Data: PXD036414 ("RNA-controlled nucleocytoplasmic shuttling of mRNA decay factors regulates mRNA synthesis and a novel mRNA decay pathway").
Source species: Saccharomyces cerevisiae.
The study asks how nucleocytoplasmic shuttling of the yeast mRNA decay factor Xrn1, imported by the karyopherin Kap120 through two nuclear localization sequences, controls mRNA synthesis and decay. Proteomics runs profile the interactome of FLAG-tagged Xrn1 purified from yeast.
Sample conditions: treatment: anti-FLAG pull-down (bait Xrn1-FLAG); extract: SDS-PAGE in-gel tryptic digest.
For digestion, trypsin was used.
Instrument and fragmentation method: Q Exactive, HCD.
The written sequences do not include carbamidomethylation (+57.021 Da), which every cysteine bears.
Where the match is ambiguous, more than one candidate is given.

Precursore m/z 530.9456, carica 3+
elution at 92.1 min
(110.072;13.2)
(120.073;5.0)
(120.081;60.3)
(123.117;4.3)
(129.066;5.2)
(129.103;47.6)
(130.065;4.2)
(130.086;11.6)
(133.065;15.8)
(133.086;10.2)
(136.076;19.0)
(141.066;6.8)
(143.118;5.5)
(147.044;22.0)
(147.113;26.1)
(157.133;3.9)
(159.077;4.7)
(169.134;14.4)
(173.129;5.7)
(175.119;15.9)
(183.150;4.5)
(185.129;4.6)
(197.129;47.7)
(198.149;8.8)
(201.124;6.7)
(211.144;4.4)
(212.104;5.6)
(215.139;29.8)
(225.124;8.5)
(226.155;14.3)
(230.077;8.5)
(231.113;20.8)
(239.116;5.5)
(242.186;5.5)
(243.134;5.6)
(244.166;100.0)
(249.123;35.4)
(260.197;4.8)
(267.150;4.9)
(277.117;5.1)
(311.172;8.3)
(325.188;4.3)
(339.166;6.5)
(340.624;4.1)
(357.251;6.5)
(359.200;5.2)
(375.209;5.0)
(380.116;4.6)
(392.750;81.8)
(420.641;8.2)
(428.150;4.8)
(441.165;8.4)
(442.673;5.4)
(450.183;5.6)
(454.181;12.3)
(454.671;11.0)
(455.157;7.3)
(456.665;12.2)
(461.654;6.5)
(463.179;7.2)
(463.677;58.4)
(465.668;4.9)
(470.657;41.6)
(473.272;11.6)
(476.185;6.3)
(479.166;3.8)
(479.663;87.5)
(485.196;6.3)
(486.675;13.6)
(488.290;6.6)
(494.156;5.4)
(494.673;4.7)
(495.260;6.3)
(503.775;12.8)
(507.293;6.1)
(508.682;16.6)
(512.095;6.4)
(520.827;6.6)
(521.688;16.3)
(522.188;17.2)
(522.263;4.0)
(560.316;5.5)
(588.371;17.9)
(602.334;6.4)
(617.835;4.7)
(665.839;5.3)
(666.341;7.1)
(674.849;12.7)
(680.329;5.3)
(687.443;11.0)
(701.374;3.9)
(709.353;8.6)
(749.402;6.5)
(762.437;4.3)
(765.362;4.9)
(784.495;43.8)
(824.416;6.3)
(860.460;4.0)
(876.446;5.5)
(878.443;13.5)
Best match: ELNDLKEFNMIPK (very strong)
Modified residues: none | Formula: C71H115N17O22S | Precursor mass error: +1.7 ppm | Explained intensity: 30% | Bond coverage: 11 of 12 | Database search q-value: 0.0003 | Protein: RNA polymerase-associated protein CTR9 (CTR9, P89105) | Protein positions: 862-874
Ion assignments: 244.166: y2 | 120.081: imm(F) | 129.103: y1-H2O | 215.139: a2 | 147.113: y1 | 226.155: y2-H2O | 878.443: y7 | 503.775: y8(2+) | 674.849: y11(2+) | 130.086: y1-NH3 | 225.124: b2-H2O | 666.341: y11-NH3(2+) | 488.290: y4 | 357.251: y3 | 339.166: b3-H2O | 749.402: y6 | 602.334: y5 | 824.416: b7-H2O | 243.134: b2 | 560.316: y9(2+) | 665.839: y11-H2O(2+) | 375.209: y6(2+) | 617.835: y10(2+)